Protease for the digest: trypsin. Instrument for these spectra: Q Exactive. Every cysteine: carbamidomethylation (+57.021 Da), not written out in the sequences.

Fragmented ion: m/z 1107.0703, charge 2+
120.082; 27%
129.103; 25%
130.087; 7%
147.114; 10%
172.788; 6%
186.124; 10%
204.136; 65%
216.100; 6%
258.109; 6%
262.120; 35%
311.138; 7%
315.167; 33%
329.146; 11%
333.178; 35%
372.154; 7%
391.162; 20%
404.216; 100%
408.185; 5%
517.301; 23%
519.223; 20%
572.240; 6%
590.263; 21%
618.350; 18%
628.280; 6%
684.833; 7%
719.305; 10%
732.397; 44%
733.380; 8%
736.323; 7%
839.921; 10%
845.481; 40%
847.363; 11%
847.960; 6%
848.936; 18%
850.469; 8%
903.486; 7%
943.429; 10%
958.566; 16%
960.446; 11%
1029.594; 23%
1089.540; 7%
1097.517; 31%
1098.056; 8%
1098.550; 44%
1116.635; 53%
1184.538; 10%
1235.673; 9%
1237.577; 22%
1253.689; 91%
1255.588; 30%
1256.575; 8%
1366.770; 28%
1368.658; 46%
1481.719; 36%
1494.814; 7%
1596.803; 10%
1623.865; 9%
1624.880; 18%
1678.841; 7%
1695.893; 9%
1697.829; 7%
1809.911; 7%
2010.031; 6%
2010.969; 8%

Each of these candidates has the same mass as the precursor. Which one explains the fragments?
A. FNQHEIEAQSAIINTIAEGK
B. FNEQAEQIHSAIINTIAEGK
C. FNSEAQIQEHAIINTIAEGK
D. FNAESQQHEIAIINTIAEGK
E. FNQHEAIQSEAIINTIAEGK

B
The b and y ion matches total 21 for A, 32 for B, 19 for C, 19 for D and 19 for E.

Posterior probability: 0.99
Annotation:
147.114: y_1
204.136: y_2
333.178: y_3
404.216: y_4
517.301: y_5
618.350: y_6
732.397: y_7
845.481: y_8
958.566: y_9
1029.594: y_10
1116.635: y_11
1253.689: y_12
1366.770: y_13
1494.814: y_14
1623.865: y_15
847.960: y_16 2+
262.120: b_2
391.162: b_3
519.223: b_4
590.263: b_5
719.305: b_6
847.363: b_7
960.446: b_8
1097.517: b_9
1184.538: b_10
1255.588: b_11
628.280: b_11 2+
1368.658: b_12
684.833: b_12 2+
1481.719: b_13
848.936: b_15 2+
1809.911: b_16
2010.031: b_18
129.103: y_1-H2O
130.087: y_1-NH3
186.124: y_2-H2O
315.167: y_3-H2O
1235.673: y_12-H2O
903.486: y_17-NH3 2+
572.240: b_5-H2O
943.429: b_8-NH3
1237.577: b_11-H2O
1678.841: b_15-H2O
839.921: b_15-H2O 2+
1098.056: p-H2O 2+
1098.550: p-NH3 2+
216.100: int. NT
258.109: int. EQ
311.138: int. EQA-H2O
329.146: int. EQA
372.154: int. NEQ
120.082: immonium F